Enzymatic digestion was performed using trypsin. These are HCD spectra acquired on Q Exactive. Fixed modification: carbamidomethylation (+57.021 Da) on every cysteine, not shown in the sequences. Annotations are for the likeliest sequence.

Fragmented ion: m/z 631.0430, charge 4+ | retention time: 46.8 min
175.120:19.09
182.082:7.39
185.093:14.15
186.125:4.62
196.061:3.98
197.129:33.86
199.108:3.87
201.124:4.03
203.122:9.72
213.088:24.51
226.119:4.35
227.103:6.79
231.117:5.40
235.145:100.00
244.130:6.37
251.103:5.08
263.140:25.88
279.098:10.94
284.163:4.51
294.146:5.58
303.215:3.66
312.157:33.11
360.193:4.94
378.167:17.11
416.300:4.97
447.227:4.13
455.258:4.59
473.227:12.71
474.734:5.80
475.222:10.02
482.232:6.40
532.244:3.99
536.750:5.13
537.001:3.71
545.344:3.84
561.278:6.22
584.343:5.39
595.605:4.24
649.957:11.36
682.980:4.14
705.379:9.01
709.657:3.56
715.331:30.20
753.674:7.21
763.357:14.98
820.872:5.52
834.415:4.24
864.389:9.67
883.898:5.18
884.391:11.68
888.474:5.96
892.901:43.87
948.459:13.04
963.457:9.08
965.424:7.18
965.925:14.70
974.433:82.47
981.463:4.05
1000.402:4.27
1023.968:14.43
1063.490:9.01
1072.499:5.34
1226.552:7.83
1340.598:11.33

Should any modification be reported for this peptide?
Negative.

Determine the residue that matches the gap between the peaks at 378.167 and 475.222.
Observed difference: 97.055. Matching residue: proline (P). Residue mass: 97.053.

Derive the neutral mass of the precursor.
Computed: 2520.143 Da. Method: (m/z − 1.00728) × 4.

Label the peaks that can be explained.
175.120 (y1), 303.215 (y2), 416.300 (y3), 545.344 (y4), 705.379 (y5), 834.415 (y6), 948.459 (y7), 474.734 (y7^2+), 1063.490 (y8), 532.244 (y8^2+), 1226.552 (y9), 1340.598 (y10), 763.357 (y12^2+), 820.872 (y13^2+), 864.389 (y14^2+), 892.901 (y15^2+), 595.605 (y15^3+), 974.433 (y16^2+), 649.957 (y16^3+), 1023.968 (y17^2+), 682.980 (y17^3+), 1072.499 (y18^2+), 715.331 (y18^3+), 536.750 (y18^4+), 753.674 (y19^3+), 263.140 (b2), 378.167 (b3), 475.222 (b4), 883.898 (y15-18^2+), 884.391 (y15-17^2+), 965.424 (y16-18^2+), 965.925 (y16-17^2+), 235.145 (a2), 447.227 (a4), 185.093 (internal-DP-28), 186.125 (internal-GK), 197.129 (internal-PV), 213.088 (internal-DP), 251.103 (internal-YD-28), 279.098 (internal-YD), 312.157 (internal-DPV), 360.193 (internal-PVY), 537.001 (y18^4+ 13C)

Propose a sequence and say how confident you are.
VYDPVYGSDGKNYDNECELKR
Estimated confidence: 0.99